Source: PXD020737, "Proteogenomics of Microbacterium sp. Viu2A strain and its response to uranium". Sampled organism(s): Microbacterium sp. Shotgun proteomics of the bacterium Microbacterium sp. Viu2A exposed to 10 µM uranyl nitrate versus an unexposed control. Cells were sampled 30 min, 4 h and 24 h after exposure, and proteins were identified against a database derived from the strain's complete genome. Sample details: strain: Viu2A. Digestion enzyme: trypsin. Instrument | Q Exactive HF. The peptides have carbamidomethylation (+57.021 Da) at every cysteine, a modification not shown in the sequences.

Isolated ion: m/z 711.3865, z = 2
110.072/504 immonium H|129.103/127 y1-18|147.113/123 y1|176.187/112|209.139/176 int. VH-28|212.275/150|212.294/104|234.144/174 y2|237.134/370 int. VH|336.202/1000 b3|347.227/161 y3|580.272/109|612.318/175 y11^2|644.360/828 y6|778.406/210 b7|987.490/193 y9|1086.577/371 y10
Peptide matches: {"VVHVDIDPAEISK": "99%"}
Modifications: none
Calculated monoisotopic mass: 1420.7562 Da
Bonds covered: 7 of 12
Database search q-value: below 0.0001
Neutral mass: 1420.758 Da